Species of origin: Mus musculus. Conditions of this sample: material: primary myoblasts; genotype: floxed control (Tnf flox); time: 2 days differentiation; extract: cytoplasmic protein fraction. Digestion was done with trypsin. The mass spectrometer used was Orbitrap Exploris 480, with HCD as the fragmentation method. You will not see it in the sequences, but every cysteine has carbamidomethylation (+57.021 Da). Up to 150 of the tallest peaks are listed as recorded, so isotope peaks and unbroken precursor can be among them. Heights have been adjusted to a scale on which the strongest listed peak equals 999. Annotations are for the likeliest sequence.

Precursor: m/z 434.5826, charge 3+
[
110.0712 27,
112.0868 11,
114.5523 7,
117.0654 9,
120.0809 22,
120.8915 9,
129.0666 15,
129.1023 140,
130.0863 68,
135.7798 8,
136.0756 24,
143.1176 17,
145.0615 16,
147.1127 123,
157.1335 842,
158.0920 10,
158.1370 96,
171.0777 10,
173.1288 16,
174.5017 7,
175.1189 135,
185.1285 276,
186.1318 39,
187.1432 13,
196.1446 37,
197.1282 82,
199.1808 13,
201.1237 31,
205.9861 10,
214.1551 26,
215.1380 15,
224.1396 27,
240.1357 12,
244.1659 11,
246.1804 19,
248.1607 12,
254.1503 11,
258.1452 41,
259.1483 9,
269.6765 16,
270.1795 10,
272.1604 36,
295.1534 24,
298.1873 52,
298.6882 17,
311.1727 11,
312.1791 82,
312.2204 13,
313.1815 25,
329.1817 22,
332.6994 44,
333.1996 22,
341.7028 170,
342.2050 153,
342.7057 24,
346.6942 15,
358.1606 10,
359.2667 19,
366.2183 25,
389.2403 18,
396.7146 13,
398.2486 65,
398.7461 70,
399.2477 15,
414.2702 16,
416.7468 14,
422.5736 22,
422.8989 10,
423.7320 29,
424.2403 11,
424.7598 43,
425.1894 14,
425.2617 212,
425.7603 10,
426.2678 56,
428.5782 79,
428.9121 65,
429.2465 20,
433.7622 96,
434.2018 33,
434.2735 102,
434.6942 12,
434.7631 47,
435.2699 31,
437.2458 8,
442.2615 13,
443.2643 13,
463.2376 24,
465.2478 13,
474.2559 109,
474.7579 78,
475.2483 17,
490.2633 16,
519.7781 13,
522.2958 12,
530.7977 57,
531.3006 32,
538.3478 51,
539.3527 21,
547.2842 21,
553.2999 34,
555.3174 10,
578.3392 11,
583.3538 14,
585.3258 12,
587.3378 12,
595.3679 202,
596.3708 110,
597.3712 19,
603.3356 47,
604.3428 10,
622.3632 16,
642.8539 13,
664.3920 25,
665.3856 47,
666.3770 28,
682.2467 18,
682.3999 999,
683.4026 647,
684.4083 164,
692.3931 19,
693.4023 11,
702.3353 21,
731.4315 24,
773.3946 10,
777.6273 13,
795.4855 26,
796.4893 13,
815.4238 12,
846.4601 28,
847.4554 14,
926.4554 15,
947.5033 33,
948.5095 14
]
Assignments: 147.1127: y1 | 246.1804: y2 | 359.2667: y3 | 603.3356: y5 | 731.4315: y6 | 366.2183: y6++ | 846.4601: y7 | 423.7320: y7++ | 947.5033: y8 | 474.2559: y8++ | 530.7977: y9++ | 587.3378: y10++ | 129.1023: y1-H2O | 130.0863: y1-NH3 | 585.3258: y5-H2O | 465.2478: y8-H2O++ | 578.3392: y10-H2O++ | 224.1396: b2-H2O | 553.2999: b5-H2O | 463.2376: b8-H2O++ | 519.7781: b9-H2O++ | 214.1551: a2 | 428.5782: p-H2O+++ | 428.9121: p-H2O+++ iso1 | 429.2465: p-H2O+++ iso2 | 474.7579: y8++ iso1 | 531.3006: y9++ iso1 | 604.3428: y5 iso1 | 948.5095: y8 iso1
Putative peptide: QIITDKEDLVK
Estimated probability: 99%
Calculated monoisotopic mass: 1300.7238 Da | Share of listed intensity explained: 16% | Protein match: Vacuolar protein sorting-associated protein 37A (Vps37a, Q8CHS8) | Precursor neutral mass: 1300.726 Da | Order taken from the database: E7-D8